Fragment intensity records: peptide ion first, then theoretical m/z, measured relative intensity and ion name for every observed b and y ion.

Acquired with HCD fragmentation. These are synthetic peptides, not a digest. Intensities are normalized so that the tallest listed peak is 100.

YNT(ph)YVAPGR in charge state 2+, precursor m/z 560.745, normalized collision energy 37
175.119  19 <y_1+>, 200.619  2 <y_4++>, 232.140  4 <y_2+>, 278.114  25 <b_2+>, 329.193  60 <y_3+>, 400.230  100 <y_4+>
459.128  9 <b_3+>, 499.299  98 <y_5+>, 662.362  54 <y_6+>

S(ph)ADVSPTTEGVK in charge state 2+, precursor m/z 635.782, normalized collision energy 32
147.113  8 <y_1+>, 239.043  12 <b_2+>, 303.203  10 <y_3+>, 354.070  17 <b_3+>, 366.200  9 <y_7++>, 432.245  4 <y_4+>
533.293  7 <y_5+>, 634.341  6 <y_6+>, 731.393  70 <y_7+>, 818.425  100 <y_8+>, 917.494  45 <y_9+>, 1032.521  11 <y_10+>

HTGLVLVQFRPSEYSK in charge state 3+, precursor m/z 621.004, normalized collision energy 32
147.113  72 <y_1+>, 199.108  14 <y_3++>, 234.145  50 <y_2+>, 239.114  96 <b_2+>, 296.135  4 <b_3+>, 397.208  23 <y_3+>
409.219  18 <b_4+>, 507.256  4 <y_8++>, 508.288  18 <b_5+>, 571.285  9 <y_9++>, 576.338  4 <b_10++>, 620.820  100 <y_10++>
677.362  34 <y_11++>, 720.440  5 <b_7+>, 726.896  24 <y_12++>, 732.902  30 <b_13++>, 783.438  11 <y_13++>, 811.949  78 <y_14++>
814.433  22 <b_14++>, 857.949  15 <b_15++>, 862.473  54 <y_15++>, 866.437  15 <y_7+>, 1013.505  26 <y_8+>, 1141.564  46 <y_9+>
1240.632  39 <y_10+>, 1353.716  26 <y_11+>, 1452.785  8 <y_12+>

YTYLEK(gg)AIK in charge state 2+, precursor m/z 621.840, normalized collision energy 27
147.113  20 <y_1+>, 260.197  7 <y_2+>, 265.118  38 <b_2+>, 428.182  6 <b_3+>, 489.785  27 <y_7++>, 540.308  10 <y_8++>
573.372  13 <y_4+>, 702.414  45 <y_5+>, 815.499  57 <y_6+>, 978.562  100 <y_7+>, 983.483  8 <b_7+>, 1079.609  21 <y_8+>
1096.567  8 <b_8+>

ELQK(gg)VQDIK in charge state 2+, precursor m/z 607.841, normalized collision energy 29
147.113  85 <y_1+>, 243.134  10 <b_2+>, 260.197  100 <y_2+>, 375.224  33 <y_3+>, 486.777  11 <y_7++>, 503.282  53 <y_4+>
543.319  15 <y_8++>, 602.351  72 <y_5+>, 844.489  74 <y_6+>, 972.547  39 <y_7+>

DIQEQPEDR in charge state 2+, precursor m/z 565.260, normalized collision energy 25
175.119  4 <y_1+>, 229.118  29 <b_2+>, 258.624  2 <y_4++>, 290.146  7 <y_2+>, 357.177  29 <b_3+>, 387.175  1 <y_6++>
419.188  2 <y_3+>, 451.204  43 <y_7++>, 486.219  17 <b_4+>, 507.746  3 <y_8++>, 516.241  100 <y_4+>, 614.278  8 <b_5+>
644.300  32 <y_5+>, 773.342  49 <y_6+>, 901.401  34 <y_7+>

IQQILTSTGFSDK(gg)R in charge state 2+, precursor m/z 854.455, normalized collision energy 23
175.119  8 <y_1+>, 242.150  39 <b_2+>, 370.208  64 <b_3+>, 417.257  18 <y_2+>, 483.293  49 <b_4+>, 532.284  5 <y_3+>
596.377  34 <b_5+>, 619.316  21 <y_4+>, 697.424  13 <b_6+>, 733.884  41 <y_12++>, 784.456  5 <b_7+>, 797.913  16 <y_13++>
823.406  44 <y_6+>, 885.504  6 <b_8+>, 924.453  41 <y_7+>, 1011.485  64 <y_8+>, 1089.594  8 <b_10+>, 1112.533  100 <y_9+>
1225.617  97 <y_10+>, 1291.653  6 <b_12+>, 1338.701  38 <y_11+>, 1466.760  23 <y_12+>

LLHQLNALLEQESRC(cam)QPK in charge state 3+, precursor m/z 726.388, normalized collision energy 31
147.113  13 <y_1+>, 227.175  4 <b_2+>, 244.166  35 <y_2+>, 364.234  40 <b_3+>, 388.198  2 <y_6++>, 492.293  13 <b_4+>
516.748  11 <y_8++>, 532.255  2 <y_4+>, 581.269  4 <y_9++>, 605.377  5 <b_5+>, 637.812  7 <y_10++>, 688.356  2 <y_5+>
694.354  5 <y_11++>, 719.420  2 <b_6+>, 729.872  13 <y_12++>, 775.388  11 <y_6+>, 786.894  31 <y_13++>, 790.457  15 <b_7+>
843.436  67 <y_14++>, 903.541  5 <b_8+>, 907.465  100 <y_15++>, 967.499  11 <b_16++>, 975.994  35 <y_16++>, 1016.625  4 <b_9+>
1032.489  15 <y_8+>, 1161.532  16 <y_9+>, 1274.616  13 <y_10+>, 1387.700  2 <y_11+>

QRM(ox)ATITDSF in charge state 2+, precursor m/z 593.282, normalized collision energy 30
166.086  72 <y_1+>, 253.118  100 <y_2+>, 285.167  5 <b_2+>, 302.647  13 <b_5++>, 359.189  12 <b_6++>, 368.145  10 <y_3+>
409.713  16 <b_7++>, 432.202  3 <b_3+>, 467.227  31 <b_8++>, 469.193  10 <y_4+>, 503.239  12 <b_4+>, 510.743  17 <b_9++>
582.277  3 <y_5+>, 604.287  35 <b_5+>, 717.371  84 <b_6+>, 818.419  38 <b_7+>, 933.446  52 <b_8+>, 1020.478  20 <b_9+>

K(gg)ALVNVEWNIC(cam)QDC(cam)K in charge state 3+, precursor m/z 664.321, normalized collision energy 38
147.113  43 <y_1+>, 307.143  92 <y_2+>, 314.182  17 <b_2+>, 422.170  38 <y_3+>, 427.266  47 <b_3+>, 526.335  42 <b_4+>
550.229  24 <y_4+>, 640.378  65 <b_5+>, 710.260  100 <y_5+>, 739.446  39 <b_6+>, 823.344  37 <y_6+>, 868.489  36 <b_7+>
937.387  40 <y_7+>, 1054.568  4 <b_8+>, 1123.466  22 <y_8+>, 1168.611  3 <b_9+>, 1252.509  4 <y_9+>

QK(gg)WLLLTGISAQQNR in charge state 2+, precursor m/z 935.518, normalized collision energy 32
175.119  10 <y_1+>, 371.204  11 <b_2+>, 417.220  5 <y_3+>, 545.279  4 <y_4+>, 557.283  21 <b_3+>, 616.316  9 <y_5+>
670.367  4 <b_4+>, 703.348  35 <y_6+>, 783.451  5 <b_5+>, 816.432  10 <y_7+>, 873.454  58 <y_8+>, 974.501  100 <y_9+>
1087.585  98 <y_10+>, 1200.670  81 <y_11+>, 1313.754  44 <y_12+>, 1499.833  55 <y_13+>

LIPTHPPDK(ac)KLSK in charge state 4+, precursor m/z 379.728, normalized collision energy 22
147.113  1 <y_1+>, 227.175  7 <b_2+>, 323.218  9 <y_5++>, 364.545  2 <y_9+++>, 429.258  2 <y_7++>, 430.579  100 <y_11+++>
477.785  19 <y_8++>, 546.314  6 <y_9++>, 596.838  5 <y_10++>, 857.509  1 <y_7+>, 954.562  2 <y_8+>

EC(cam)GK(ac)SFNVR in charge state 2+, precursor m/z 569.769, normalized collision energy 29
175.119  15 <y_1+>, 274.187  8 <y_2+>, 290.081  9 <b_2+>, 388.230  16 <y_3+>, 396.722  6 <y_6++>, 425.233  3 <y_7++>
505.248  12 <y_8++>, 517.208  1 <b_4+>, 535.299  25 <y_4+>, 622.331  100 <y_5+>, 792.436  12 <y_6+>, 849.458  60 <y_7+>
1009.488  1 <y_8+>